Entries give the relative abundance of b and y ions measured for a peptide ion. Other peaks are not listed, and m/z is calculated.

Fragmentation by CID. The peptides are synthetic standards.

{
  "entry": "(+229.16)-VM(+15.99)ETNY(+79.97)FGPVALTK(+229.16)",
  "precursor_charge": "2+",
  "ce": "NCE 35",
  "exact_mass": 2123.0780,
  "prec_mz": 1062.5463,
  "MZ": [661.445, 914.587, 477.323, 376.276, 590.407, 857.566, 1519.776, 1210.505, 605.317, 1648.818, 1463.648, 1647.769, 1267.527, 1418.728, 329.239, 476.274, 1534.685, 820.407, 706.364, 1304.685, 760.513, 1748.817, 1795.854, 898.431, 457.797, 824.913, 1364.579, 531.331, 1063.437, 709.868],
  "rel": [100.0, 93.0, 87.0, 70.0, 69.0, 68.0, 40.0, 36.0, 35.0, 34.0, 32.0, 31.0, 29.0, 26.0, 23.0, 23.0, 21.0, 20.0, 18.0, 17.0, 11.0, 7.0, 7.0, 6.0, 4.0, 4.0, 3.0, 2.0, 2.0, 1.0],
  "ion": ["y4", "y7", "y2", "y1", "y3", "y6", "y11", "b7", "b3", "y12", "b10", "b12", "b8", "y10", "b1", "b2", "b11", "b5", "b4", "y9", "y5", "b13", "y13", "y13(2+)", "y7(2+)", "y12(2+)", "b9", "y8(2+)", "b6", "y10(2+)"]
}

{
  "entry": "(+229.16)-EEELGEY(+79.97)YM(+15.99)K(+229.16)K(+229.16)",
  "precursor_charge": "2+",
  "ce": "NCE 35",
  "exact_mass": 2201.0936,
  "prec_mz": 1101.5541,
  "MZ": [1043.632, 617.298, 730.382, 916.446, 1472.726, 488.255, 913.920, 1585.810, 733.534, 787.404, 1286.662, 376.276, 1159.476, 1826.832, 359.213, 922.451, 1322.539, 793.409, 880.569, 1469.574, 736.867, 1714.853, 857.930, 1415.705],
  "rel": [100.0, 33.0, 25.0, 24.0, 20.0, 16.0, 12.0, 12.0, 10.0, 9.0, 9.0, 8.0, 6.0, 6.0, 5.0, 5.0, 5.0, 4.0, 4.0, 4.0, 2.0, 2.0, 1.0, 1.0],
  "ion": ["y4", "b3", "b4", "b6", "y7", "b2", "b10(2+)", "y8", "y2", "b5", "y5", "y1", "b7", "b10", "b1", "y10(2+)", "b8", "y8(2+)", "y3", "b9", "y7(2+)", "y9", "y9(2+)", "y6"]
}

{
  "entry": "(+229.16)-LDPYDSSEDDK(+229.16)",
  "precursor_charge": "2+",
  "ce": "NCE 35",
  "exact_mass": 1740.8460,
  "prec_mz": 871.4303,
  "MZ": [458.281, 1284.579, 909.436, 833.424, 376.276, 491.303, 1366.585, 1251.558, 343.254, 1399.606, 606.330, 1024.463, 822.404, 1136.531, 718.397, 735.372, 920.456, 1007.488, 1187.526],
  "rel": [100.0, 99.0, 69.0, 59.0, 30.0, 23.0, 23.0, 21.0, 9.0, 8.0, 7.0, 6.0, 4.0, 4.0, 3.0, 3.0, 2.0, 2.0, 2.0],
  "ion": ["b2", "y9", "y6", "b5", "y1", "y2", "b10", "b9", "b1", "y10", "y3", "y7", "y5", "b8", "b4", "y4", "b6", "b7", "y8"]
}

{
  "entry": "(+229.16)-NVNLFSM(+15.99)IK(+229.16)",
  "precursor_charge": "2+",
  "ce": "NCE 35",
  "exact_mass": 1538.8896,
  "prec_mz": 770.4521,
  "MZ": [670.409, 817.477, 376.276, 557.324, 1097.623, 870.496, 443.282, 1164.628, 344.213, 723.427, 904.509, 489.360, 983.580, 1051.544, 1196.691, 636.395],
  "rel": [100.0, 86.0, 78.0, 71.0, 71.0, 67.0, 61.0, 53.0, 52.0, 50.0, 39.0, 33.0, 30.0, 28.0, 26.0, 11.0],
  "ion": ["b4", "b5", "y1", "b3", "y7", "y5", "b2", "b8", "b1", "y4", "b6", "y2", "y6", "b7", "y8", "y3"]
}

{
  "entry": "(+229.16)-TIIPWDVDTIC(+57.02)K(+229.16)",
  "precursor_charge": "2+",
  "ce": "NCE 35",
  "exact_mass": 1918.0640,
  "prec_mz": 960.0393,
  "MZ": [1362.693, 557.386, 444.302, 750.438, 1169.640, 331.218, 536.306, 1475.777, 964.534, 865.465, 1079.560, 1588.861, 376.276, 649.390, 840.518, 1265.640, 681.850, 1054.613, 1270.688, 1383.772, 1543.803, 654.439, 738.392],
  "rel": [100.0, 60.0, 33.0, 27.0, 14.0, 12.0, 11.0, 11.0, 8.0, 7.0, 6.0, 5.0, 3.0, 3.0, 3.0, 3.0, 2.0, 2.0, 2.0, 2.0, 2.0, 1.0, 1.0],
  "ion": ["y9", "b3", "b2", "y4", "b8", "b1", "y2", "y10", "y6", "y5", "y7", "y11", "y1", "y3", "b5", "y8", "y9(2+)", "b7", "b9", "b10", "b11", "b4", "y10(2+)"]
}

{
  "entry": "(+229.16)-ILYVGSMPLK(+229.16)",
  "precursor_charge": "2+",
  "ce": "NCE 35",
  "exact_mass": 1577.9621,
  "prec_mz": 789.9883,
  "MZ": [586.413, 861.507, 718.470, 619.402, 960.575, 862.524, 1123.638, 456.338, 1236.722, 343.254, 993.564, 376.276, 717.453, 775.492, 804.485, 1203.701, 618.865, 489.360, 562.323, 1090.617, 480.791],
  "rel": [100.0, 93.0, 66.0, 60.0, 53.0, 51.0, 46.0, 43.0, 41.0, 35.0, 34.0, 31.0, 25.0, 24.0, 17.0, 11.0, 7.0, 5.0, 2.0, 2.0, 1.0],
  "ion": ["y3", "y6", "b4", "b3", "y7", "b6", "y8", "b2", "y9", "b1", "b7", "y1", "y4", "b5", "y5", "b9", "y9(2+)", "y2", "y8(2+)", "b8", "y7(2+)"]
}

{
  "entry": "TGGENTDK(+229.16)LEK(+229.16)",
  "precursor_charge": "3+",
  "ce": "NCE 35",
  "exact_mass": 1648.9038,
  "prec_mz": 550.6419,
  "MZ": [505.318, 653.393, 488.334, 376.276, 618.402, 516.762, 573.304, 637.825, 596.371, 545.847, 746.425, 345.140, 459.183, 717.914, 675.258, 774.935, 216.098, 560.231, 309.705],
  "rel": [100.0, 88.0, 76.0, 65.0, 56.0, 55.0, 43.0, 37.0, 29.0, 27.0, 19.0, 14.0, 12.0, 10.0, 8.0, 5.0, 4.0, 4.0, 3.0],
  "ion": ["y2", "y7(2+)", "y4(2+)", "y1", "y3", "b8(2+)", "b9(2+)", "b10(2+)", "y6(2+)", "y5(2+)", "y9(2+)", "b4", "b5", "y8(2+)", "b7", "y10(2+)", "b3", "b6", "y3(2+)"]
}

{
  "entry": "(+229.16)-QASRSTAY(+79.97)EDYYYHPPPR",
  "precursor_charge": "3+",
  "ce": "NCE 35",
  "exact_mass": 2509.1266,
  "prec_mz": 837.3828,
  "MZ": [825.835, 466.277, 1022.936, 709.811, 790.316, 1092.526, 791.343, 954.406, 603.336, 872.875, 766.399, 672.399, 652.298, 759.431, 604.280, 919.875, 587.776, 929.463, 1076.960, 1119.988, 369.224, 546.767, 931.516, 1207.553, 358.229, 516.298, 1071.462, 1168.515, 272.172, 336.703, 380.219, 429.266, 876.359, 1418.615, 860.479, 997.925, 1041.441, 430.743, 465.235, 1174.546, 1303.588, 1336.596, 1581.678, 1907.805, 302.172, 1579.625],
  "rel": [100.0, 74.0, 74.0, 63.0, 45.0, 41.0, 40.0, 35.0, 26.0, 21.0, 19.0, 15.0, 14.0, 14.0, 11.0, 11.0, 10.0, 10.0, 10.0, 10.0, 9.0, 9.0, 9.0, 8.0, 7.0, 7.0, 6.0, 6.0, 5.0, 5.0, 5.0, 5.0, 5.0, 5.0, 4.0, 4.0, 4.0, 3.0, 3.0, 3.0, 3.0, 3.0, 3.0, 3.0, 2.0, 1.0],
  "ion": ["y12(2+)", "y4", "b14(2+)", "b10(2+)", "y11(2+)", "y8", "b11(2+)", "b13(2+)", "y5", "b12(2+)", "y6", "b4", "b9(2+)", "b5", "y9(2+)", "y14(2+)", "b8(2+)", "y7", "y17(2+)", "b16(2+)", "y3", "y8(2+)", "b7", "y9", "b1", "b3", "b15(2+)", "b17(2+)", "y2", "b4(2+)", "b5(2+)", "b2", "y13(2+)", "b10", "b6", "y15(2+)", "y16(2+)", "b6(2+)", "y7(2+)", "b8", "b9", "y10", "b11", "b13", "y5(2+)", "y11"]
}

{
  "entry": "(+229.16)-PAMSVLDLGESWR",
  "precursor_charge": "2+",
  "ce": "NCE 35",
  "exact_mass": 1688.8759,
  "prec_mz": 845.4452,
  "MZ": [747.378, 943.512, 715.401, 1161.590, 448.230, 529.301, 616.333, 1242.660, 398.260, 828.485, 975.489, 1056.596, 1292.630, 862.405, 1074.558, 634.294, 1113.618, 1329.692, 1363.667, 1515.771, 431.706, 361.198, 577.273],
  "rel": [100.0, 89.0, 15.0, 15.0, 13.0, 12.0, 12.0, 12.0, 11.0, 10.0, 10.0, 8.0, 8.0, 6.0, 6.0, 5.0, 5.0, 4.0, 4.0, 3.0, 2.0, 1.0, 1.0],
  "ion": ["y6", "b7", "b5", "y10", "y3", "b3", "b4", "b10", "b2", "b6", "y8", "b8", "y11", "y7", "y9", "y5", "b9", "b11", "y12", "b12", "y7(2+)", "y2", "y4"]
}

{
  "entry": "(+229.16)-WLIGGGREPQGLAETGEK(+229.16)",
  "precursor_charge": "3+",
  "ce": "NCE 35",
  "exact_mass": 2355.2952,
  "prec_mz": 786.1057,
  "MZ": [914.492, 971.034, 857.950, 529.334, 663.387, 847.465, 642.418, 747.425, 376.276, 416.250, 863.467, 562.340, 991.021, 1258.684, 485.295, 690.883, 549.817, 756.461, 699.439, 829.439, 1033.573, 926.499, 662.372, 772.418, 792.430, 897.989, 976.551, 800.928, 1098.626, 1195.678, 629.846, 694.367, 813.482, 969.583, 505.318, 598.343, 1323.737, 1387.727, 1693.922],
  "rel": [100.0, 93.9, 92.4, 43.9, 42.4, 42.4, 37.9, 31.8, 28.8, 28.8, 25.8, 24.2, 24.2, 21.2, 19.7, 18.2, 16.7, 16.7, 15.1, 15.1, 12.1, 10.6, 9.1, 9.1, 9.1, 9.1, 9.1, 7.6, 7.6, 7.6, 6.1, 6.1, 6.1, 6.1, 4.5, 4.5, 3.0, 3.0, 1.5],
  "ion": ["y16(2+)", "y17(2+)", "y15(2+)", "b2", "y4", "b14(2+)", "b3", "b12(2+)", "y1", "b1", "y6", "y3", "b17(2+)", "y10", "b7(2+)", "b11(2+)", "b8(2+)", "b5", "b4", "y14(2+)", "y8", "b16(2+)", "b10(2+)", "y12(2+)", "y5", "b15(2+)", "y7", "y13(2+)", "b8", "b9", "y10(2+)", "y11(2+)", "b6", "b7", "y2", "b9(2+)", "b10", "y11", "b14"]
}

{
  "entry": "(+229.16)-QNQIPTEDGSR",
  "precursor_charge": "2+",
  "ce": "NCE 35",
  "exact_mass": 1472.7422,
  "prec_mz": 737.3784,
  "MZ": [713.414, 1155.584, 319.172, 761.342, 600.330, 1116.528, 1040.557, 434.199, 358.229, 874.427, 472.272, 1299.638, 911.515, 1002.485, 563.242, 664.290, 810.467, 1212.606],
  "rel": [100.0, 94.0, 77.0, 57.0, 43.0, 21.0, 20.0, 18.0, 13.0, 13.0, 9.0, 6.0, 5.0, 5.0, 2.0, 2.0, 2.0, 2.0],
  "ion": ["b4", "b8", "y3", "y7", "b3", "y10", "b7", "y4", "b1", "y8", "b2", "b10", "b6", "y9", "y5", "y6", "b5", "b9"]
}